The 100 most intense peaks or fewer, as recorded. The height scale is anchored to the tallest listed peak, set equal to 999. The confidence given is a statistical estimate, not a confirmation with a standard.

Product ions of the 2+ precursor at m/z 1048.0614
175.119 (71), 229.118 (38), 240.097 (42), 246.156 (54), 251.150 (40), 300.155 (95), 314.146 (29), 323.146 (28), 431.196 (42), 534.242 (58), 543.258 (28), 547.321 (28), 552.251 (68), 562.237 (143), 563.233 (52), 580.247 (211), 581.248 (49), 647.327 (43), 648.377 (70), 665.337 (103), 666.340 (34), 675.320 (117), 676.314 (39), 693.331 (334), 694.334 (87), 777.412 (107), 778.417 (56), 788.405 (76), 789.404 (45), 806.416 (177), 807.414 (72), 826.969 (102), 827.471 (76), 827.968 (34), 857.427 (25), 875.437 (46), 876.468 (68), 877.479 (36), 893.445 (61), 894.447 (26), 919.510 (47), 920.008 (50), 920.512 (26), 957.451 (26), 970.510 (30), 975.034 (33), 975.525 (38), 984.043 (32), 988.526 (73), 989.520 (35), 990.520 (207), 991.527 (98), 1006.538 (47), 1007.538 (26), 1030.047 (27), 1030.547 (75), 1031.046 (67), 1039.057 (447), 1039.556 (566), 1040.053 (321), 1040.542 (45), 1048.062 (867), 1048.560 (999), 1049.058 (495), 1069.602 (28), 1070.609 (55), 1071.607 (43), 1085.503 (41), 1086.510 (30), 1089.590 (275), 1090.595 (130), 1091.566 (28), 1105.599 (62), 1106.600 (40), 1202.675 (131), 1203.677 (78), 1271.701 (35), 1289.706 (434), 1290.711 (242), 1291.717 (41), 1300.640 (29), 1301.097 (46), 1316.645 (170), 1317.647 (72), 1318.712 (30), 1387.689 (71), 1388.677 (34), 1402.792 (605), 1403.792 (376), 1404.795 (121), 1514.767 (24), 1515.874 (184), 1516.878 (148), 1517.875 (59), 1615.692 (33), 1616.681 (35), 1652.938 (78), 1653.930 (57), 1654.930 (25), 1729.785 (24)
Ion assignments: 175.119 -> y1, 246.156 -> y2, 547.321 -> y5, 777.412 -> y7, 990.520 -> y9, 1089.590 -> y10, 1202.675 -> y11, 1289.706 -> y12, 1402.792 -> y13, 1515.874 -> y14, 1652.938 -> y15, 826.969 -> y15^2, 919.510 -> y17^2, 580.247 -> b5, 693.331 -> b6, 806.416 -> b7, 893.445 -> b8, 1006.538 -> b9, 1105.599 -> b10, 1318.712 -> b12, 1271.701 -> y12-H2O, 975.034 -> y18-NH3^2, 240.097 -> b2-H2O, 562.237 -> b5-H2O, 675.320 -> b6-H2O, 788.405 -> b7-H2O, 875.437 -> b8-H2O, 988.526 -> b9-H2O, 552.251 -> a5, 665.337 -> a6, 778.417 -> a7, 1290.711 -> a12, 1039.057 -> p-H2O^2, 1048.062 -> p^2, 229.118 -> VE internal, 251.150 -> HI internal, 314.146 -> QGQ internal, 323.146 -> GQH internal, 581.248 -> b5 iso1, 666.340 -> a6 iso1, 694.334 -> b6 iso1, 789.404 -> b7-H2O iso1, 807.414 -> b7 iso1, 827.471 -> y15^2 iso1, 827.968 -> y15^2 iso2, 894.447 -> b8 iso1, 920.008 -> y17^2 iso1, 920.512 -> y17^2 iso2, 991.527 -> y9 iso1, 1007.538 -> b9 iso1, 1039.556 -> p-H2O^2 iso1, 1040.053 -> p-H2O^2 iso2, 1048.560 -> p^2 iso1, 1049.058 -> p^2 iso2, 1090.595 -> y10 iso1, 1106.600 -> b10 iso1, 1203.677 -> y11 iso1, 1291.717 -> a12 iso1, 1403.792 -> y13 iso1, 1404.795 -> y13 iso2, 1516.878 -> y14 iso1, 1517.875 -> y14 iso2, 1653.930 -> y15 iso1, 1654.930 -> y15 iso2
First choice: EQGQHILSIVNVETSTIAR
ID confidence: 0.99
Elemental formula: C89H151N27O31; Mass error: +0.6 ppm; Source protein: Glutamine--fructose-6-phosphate aminotransferase [isomerizing] (glmS, A0ABX6EL91); Observed mass: 2094.108 Da; Order not shown by the fragments: E1-Q2, G3-Q4, N11-V12, E13-T14, S15-I17

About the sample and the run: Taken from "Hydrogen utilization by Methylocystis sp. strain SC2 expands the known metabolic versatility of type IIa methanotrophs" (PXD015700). The sample comes from Methylocystis hydrogenophila. Sample details: strain: SC2; material: cells. Peptides were produced with trypsin as the protease. Source instrument: Q Exactive.